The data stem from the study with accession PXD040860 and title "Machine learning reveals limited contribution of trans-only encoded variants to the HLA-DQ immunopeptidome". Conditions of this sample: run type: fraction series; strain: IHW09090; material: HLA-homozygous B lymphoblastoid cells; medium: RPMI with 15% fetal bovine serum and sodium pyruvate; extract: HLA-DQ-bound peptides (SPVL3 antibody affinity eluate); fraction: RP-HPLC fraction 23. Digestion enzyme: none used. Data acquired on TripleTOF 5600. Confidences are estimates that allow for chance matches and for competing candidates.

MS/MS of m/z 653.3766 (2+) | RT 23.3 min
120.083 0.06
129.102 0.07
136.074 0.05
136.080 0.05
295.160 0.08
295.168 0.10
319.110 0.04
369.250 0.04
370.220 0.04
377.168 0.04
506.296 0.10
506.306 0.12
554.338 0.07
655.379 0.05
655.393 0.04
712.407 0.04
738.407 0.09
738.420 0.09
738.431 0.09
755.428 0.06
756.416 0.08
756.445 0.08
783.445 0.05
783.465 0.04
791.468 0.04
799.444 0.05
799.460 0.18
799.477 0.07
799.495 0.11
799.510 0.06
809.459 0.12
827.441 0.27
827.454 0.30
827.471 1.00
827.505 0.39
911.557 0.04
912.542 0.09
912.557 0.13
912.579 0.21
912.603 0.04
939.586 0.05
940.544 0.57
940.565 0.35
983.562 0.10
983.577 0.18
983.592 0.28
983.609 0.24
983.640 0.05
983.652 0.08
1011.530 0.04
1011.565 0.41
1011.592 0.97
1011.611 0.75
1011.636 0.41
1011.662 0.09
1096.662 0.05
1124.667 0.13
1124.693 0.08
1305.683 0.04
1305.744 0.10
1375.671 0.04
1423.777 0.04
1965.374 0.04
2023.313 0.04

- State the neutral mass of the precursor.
  A neutral mass of 1304.739 Da follows from (m/z − 1.00728) × 2.

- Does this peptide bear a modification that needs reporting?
  No modifications to list.

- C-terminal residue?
  Tyrosine, Y.

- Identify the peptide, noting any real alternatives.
  NVRIATTALAIY
P(correct): 99%

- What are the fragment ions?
  * 136.074 = Imm-Y
* 295.168 = y2
* 369.250 = int ALAI
* 370.220 = b3
* 506.296 = b10²⁺
* 554.338 = b5
* 655.393 = b6
* 738.431 = b7-H2O
* 756.445 = b7
* 799.477 = a8
* 809.459 = b8-H2O
* 827.471 = b8
* 912.557 = a9
* 940.565 = b9
* 983.592 = a10
* 1011.592 = b10
* 1124.667 = b11
* 1305.744 = precursor

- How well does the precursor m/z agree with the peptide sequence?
  Computed m/z 653.3799, giving -5.0 ppm error.

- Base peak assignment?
  The peak at m/z 827.471 comes from b8, that is, the first 8 residues (NVRIATTA), charge 1+.

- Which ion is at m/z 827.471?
  That peak, m/z 827.471, is b8: the first 8 residues (NVRIATTA), charge 1+.